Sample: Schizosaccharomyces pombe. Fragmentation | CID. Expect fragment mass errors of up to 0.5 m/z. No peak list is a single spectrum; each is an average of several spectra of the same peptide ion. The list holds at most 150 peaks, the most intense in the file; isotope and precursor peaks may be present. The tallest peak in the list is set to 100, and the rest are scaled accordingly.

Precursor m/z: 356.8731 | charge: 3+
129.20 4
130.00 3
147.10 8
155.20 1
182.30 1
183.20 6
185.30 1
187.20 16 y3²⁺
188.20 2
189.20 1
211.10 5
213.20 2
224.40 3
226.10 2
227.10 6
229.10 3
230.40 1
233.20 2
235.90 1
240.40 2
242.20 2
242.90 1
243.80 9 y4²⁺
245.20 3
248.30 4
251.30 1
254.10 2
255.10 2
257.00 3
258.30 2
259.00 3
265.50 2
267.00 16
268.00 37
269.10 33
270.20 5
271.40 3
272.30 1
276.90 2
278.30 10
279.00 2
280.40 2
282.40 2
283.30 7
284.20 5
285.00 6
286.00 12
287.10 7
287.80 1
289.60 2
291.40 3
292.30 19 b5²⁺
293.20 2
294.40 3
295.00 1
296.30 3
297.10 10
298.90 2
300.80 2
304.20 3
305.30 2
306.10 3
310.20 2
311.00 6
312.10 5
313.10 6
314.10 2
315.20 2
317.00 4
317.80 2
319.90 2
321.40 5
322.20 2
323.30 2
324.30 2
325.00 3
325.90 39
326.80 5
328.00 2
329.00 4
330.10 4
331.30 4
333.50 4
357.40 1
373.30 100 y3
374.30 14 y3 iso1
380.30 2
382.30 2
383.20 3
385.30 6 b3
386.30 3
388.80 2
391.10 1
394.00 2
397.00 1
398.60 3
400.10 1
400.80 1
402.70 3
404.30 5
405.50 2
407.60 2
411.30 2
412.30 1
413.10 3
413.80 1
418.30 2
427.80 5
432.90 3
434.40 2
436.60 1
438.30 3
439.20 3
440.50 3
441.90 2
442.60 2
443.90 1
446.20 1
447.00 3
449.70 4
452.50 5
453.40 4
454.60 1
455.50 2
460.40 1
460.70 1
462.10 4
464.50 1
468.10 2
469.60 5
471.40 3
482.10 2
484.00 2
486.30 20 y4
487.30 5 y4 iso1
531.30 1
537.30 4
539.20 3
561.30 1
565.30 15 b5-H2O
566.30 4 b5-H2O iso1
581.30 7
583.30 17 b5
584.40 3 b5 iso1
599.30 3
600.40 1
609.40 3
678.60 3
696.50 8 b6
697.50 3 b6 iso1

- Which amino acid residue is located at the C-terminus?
  K (lysine).

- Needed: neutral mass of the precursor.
  Multiplying (m/z − 1.00728) by 3 gives a neutral mass of 1067.597 Da.

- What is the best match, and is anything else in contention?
  LRDPTLPEK
ID confidence: 0.99